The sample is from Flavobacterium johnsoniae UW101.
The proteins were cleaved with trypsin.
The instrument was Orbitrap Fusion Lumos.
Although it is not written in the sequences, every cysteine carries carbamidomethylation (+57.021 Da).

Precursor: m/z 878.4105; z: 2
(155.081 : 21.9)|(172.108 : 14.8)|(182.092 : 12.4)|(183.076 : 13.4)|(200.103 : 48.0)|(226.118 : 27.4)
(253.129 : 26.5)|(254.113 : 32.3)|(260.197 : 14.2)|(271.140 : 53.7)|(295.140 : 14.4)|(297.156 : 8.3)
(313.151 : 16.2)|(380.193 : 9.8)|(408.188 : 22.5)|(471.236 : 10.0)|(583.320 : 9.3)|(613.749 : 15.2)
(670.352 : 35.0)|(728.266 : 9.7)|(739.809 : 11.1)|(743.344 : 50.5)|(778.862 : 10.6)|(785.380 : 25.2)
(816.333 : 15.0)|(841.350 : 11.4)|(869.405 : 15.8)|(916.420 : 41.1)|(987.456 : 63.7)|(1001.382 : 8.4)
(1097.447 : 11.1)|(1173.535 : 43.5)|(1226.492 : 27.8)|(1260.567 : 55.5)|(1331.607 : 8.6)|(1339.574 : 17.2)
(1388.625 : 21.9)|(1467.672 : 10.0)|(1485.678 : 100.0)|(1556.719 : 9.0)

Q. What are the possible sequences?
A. QAAPGASWAMDSGHEIK [99%]

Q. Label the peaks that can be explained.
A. 155.08 is int. PG | 172.11 is a2+ | 182.09 is b2-H2O+ | 183.08 is b2-NH3+ | 200.10 is b2+ | 226.12 is int. APG | 253.13 is b3-H2O+ | 254.11 is b3-NH3+ | 260.20 is y2+ | 271.14 is b3+ | 297.16 is int. AAPG | 313.15 is int. PGAS | 380.19 is int. HEI | 408.19 is b5-NH3+ | 583.32 is y5+ | 670.35 is y6+ | 739.81 is b15-H2O++ | 743.34 is y14++ | 778.86 is y15++ | 785.38 is y7+ | 869.41 is prec-H2O++ | 916.42 is y8+ | 987.46 is y9+ | 1173.54 is y10+ | 1260.57 is y11+ | 1331.61 is y12+ | 1388.63 is y13+ | 1467.67 is y14-H2O+ | 1485.68 is y14+ | 1556.72 is y15+

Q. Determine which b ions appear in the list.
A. b2 and b3.

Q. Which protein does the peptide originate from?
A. YD repeat-containing protein (Fjoh_3729, A5FDH8), residues 731 to 747; number of other genes with the same peptide: 1.

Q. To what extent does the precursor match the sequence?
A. The m/z should be 878.4096 in theory, so the error is +1.0 ppm.